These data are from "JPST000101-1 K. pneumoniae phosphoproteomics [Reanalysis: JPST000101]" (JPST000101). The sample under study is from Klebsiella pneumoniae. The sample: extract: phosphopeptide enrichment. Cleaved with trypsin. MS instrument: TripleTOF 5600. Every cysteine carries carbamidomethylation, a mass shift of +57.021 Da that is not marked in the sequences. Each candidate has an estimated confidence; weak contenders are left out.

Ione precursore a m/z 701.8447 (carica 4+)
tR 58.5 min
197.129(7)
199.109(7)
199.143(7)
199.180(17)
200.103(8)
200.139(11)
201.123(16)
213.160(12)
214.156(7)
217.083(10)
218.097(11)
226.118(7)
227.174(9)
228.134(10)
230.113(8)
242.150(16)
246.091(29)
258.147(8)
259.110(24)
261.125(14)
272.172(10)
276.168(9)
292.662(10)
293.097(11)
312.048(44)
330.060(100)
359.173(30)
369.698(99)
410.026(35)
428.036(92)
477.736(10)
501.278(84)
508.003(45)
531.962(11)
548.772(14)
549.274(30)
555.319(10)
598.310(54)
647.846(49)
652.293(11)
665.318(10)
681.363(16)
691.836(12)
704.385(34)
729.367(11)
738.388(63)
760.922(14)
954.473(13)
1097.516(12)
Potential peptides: unidentified